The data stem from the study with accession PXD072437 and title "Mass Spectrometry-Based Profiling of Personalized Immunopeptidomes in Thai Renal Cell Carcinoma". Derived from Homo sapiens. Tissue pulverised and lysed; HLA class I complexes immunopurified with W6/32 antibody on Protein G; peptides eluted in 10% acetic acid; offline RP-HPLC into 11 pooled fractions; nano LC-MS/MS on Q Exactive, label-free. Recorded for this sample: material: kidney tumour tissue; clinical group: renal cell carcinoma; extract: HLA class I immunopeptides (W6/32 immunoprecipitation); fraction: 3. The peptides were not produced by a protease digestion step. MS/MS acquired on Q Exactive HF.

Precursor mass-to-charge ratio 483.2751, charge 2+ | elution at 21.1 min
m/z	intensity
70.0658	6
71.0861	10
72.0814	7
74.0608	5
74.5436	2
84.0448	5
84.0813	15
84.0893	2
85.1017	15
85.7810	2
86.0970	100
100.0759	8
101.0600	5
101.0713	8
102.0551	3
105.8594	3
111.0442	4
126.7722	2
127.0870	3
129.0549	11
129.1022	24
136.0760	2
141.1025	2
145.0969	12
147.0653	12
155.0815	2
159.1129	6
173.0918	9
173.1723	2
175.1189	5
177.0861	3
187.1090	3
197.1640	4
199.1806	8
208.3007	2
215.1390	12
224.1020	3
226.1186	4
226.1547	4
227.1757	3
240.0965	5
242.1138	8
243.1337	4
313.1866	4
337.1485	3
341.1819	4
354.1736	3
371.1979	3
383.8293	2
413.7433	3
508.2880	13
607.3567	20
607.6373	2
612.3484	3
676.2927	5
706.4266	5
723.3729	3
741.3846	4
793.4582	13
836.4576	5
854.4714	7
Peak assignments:
175.1189 → y_1+ +R
508.2880 → y_4+ +SFV
607.3567 → y_5+ +V
706.4266 → y_6+ +V
793.4582 → y_7+ +S
173.0918 → b_2+ +AT
155.0815 → b_2-H2O+
242.1138 → b_3-H2O+
341.1819 → b_4-H2O+
145.0969 → a_2+
72.0814 → V immonium
74.0608 → T immonium
Peptide call: ATSVVSFVR, probability 99%
Mods: none
Formula: C43H72N12O13
Theoretical neutral mass: 964.5342 Da
Precursor mass error: +1.5 ppm
Cleavages seen: 5 of 8
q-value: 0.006
Organism: Homo sapiens
Precursor neutral mass: 964.536 Da
Stretches of unproven order: A1-T2, S6-V8